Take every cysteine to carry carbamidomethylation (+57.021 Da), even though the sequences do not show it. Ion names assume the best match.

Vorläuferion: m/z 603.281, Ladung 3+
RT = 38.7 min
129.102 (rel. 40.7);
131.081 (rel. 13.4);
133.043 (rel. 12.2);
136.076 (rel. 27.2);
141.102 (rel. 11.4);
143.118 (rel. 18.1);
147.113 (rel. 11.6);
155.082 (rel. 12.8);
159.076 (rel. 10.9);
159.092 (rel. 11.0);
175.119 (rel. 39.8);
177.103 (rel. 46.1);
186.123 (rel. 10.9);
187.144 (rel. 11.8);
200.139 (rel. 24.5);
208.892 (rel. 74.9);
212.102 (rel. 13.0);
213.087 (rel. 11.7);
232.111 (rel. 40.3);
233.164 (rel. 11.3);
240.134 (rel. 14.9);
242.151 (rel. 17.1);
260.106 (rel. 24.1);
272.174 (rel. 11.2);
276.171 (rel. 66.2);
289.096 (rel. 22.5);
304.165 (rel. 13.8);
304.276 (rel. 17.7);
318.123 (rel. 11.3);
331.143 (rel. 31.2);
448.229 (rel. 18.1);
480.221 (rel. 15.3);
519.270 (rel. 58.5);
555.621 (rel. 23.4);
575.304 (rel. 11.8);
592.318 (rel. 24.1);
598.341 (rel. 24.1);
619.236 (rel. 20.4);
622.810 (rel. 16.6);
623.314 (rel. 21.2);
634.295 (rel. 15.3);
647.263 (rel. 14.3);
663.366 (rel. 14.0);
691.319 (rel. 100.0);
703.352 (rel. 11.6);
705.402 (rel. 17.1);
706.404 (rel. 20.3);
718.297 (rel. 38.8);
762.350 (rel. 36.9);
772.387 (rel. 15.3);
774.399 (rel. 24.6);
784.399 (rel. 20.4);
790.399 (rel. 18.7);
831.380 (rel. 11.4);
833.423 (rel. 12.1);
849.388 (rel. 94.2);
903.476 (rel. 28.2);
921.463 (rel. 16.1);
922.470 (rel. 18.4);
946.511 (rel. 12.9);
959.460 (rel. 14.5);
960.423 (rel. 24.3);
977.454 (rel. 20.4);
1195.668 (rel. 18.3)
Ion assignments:
133.043 → imm(C(cam))
175.119 → y1
232.111 → a2
242.151 → GAL internal
260.106 → b2
289.096 → CGA internal
318.123 → y2-NH3
331.143 → b3
448.229 → y3
480.221 → y9-H2O²⁺
519.270 → y4
634.295 → y5
647.263 → b6
691.319 → y6
718.297 → b7
762.350 → y7
831.380 → b8
849.388 → y8
959.460 → b9
960.423 → y9-NH3
977.454 → y9
Likeliest peptide: VCAVCGALQSAGDALCR, 0.99
Monoisotopic mass: 1806.8175 Da
Backbone bonds with an ion: 12 of 16
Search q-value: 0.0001
Measured neutral mass: 1806.821 Da
Order not fixed by the main ion series: V1-C2, V4-G6, L15-C16

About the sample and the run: The sample analysed here came from Toxoplasma gondii GT1. The sample: material: tachyzoites. The protein sample was treated with trypsin for digestion. The measurements were made on Q Exactive.